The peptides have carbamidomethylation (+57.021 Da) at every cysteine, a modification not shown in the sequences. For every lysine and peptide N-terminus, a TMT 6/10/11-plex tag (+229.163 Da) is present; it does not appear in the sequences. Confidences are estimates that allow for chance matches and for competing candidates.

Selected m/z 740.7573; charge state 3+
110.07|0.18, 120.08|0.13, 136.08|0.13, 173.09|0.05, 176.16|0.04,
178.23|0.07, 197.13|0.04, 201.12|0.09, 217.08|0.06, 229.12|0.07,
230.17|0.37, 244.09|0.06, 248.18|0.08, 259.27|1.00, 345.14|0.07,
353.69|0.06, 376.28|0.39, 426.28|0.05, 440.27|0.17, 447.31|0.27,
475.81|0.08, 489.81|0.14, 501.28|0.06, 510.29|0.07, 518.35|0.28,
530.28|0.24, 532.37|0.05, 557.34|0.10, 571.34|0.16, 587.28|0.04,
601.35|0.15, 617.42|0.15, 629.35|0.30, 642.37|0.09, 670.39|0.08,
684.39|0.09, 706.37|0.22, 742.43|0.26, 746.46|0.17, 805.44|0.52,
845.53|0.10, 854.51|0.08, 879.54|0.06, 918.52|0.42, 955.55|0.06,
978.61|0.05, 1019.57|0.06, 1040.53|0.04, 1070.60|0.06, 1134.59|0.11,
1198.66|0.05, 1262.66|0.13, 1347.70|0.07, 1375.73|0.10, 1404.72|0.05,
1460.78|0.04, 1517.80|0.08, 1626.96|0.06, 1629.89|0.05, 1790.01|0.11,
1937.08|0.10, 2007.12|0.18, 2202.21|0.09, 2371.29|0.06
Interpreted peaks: y1 (376.28) | y2 (447.31) | y3 (518.35) | y4 (617.42) | y5 (746.46) | y6 (845.53) | y9++ (601.35) | b4 (706.37) | b5 (805.44) | b6 (918.52) | b7 (1019.57) | b8 (1134.59) | b9 (1262.66) | b10 (1375.73) | b4-CH4SO (642.37) | b8-CH4SO (1070.60) | b9-CH4SO (1198.66) | TDQ internal (345.14) | whole tag (230.17)
Interpretation: TM(ox)LDVLTDQLVEVAAK - 99%
Theoretical neutral mass: 2219.2489 Da; Precursor error: +0.5 ppm; Matched intensity: 42%; Source protein: DNA replication and repair protein RecF (recF, P05651); Location: 176-191; Taxon: Bacillus subtilis; Measured neutral mass: 2219.250 Da

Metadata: The sample was sourced from Bacillus subtilis PY79. The sample: strain: PY79; material: mature spores; extract: high pH reversed-phase peptide fraction; fraction: 4. Proteolysis was carried out with trypsin. The instrument was Orbitrap Fusion.